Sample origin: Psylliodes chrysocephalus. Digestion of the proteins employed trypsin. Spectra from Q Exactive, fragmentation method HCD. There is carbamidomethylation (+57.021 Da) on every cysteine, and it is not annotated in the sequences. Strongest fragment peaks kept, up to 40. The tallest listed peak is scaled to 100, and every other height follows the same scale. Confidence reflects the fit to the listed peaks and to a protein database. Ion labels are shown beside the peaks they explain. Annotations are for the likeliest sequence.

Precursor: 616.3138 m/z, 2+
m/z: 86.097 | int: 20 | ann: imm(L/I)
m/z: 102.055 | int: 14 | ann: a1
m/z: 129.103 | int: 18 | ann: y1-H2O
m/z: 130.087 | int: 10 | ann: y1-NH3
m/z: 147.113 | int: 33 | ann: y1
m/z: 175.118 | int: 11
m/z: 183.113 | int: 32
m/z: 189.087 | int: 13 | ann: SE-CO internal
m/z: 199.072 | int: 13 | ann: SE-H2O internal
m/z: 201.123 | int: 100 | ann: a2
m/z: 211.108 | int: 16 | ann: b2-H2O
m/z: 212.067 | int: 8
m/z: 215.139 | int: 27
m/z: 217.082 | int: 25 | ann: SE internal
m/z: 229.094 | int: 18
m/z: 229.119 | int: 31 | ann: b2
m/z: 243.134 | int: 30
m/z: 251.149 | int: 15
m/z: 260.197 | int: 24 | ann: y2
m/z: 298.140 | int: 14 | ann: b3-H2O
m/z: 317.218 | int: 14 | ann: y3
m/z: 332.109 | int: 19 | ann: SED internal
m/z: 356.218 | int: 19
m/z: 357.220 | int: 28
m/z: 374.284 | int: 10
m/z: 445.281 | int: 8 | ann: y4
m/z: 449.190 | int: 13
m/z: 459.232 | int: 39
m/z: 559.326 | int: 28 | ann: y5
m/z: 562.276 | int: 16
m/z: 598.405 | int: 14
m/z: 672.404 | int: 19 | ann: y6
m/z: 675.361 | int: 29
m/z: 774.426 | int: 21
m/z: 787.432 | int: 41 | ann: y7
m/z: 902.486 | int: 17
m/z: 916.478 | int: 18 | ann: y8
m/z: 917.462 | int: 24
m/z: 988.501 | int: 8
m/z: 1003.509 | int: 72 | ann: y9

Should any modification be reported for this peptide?
Modifications to report: none.

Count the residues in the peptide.
Length: 11 residues.

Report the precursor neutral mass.
Using (m/z − 1.00728) × 2, the mass is 1230.613 Da.

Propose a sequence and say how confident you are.
  EVSEDINQGIK, probability 99%

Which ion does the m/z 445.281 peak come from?
m/z 445.281 = y4; the last 4 residues (QGIK), charge 1+.

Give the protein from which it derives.
Tumor protein D54 (PSYICH_LOCUS259, A0A9P0CBI6), residues 196 to 206.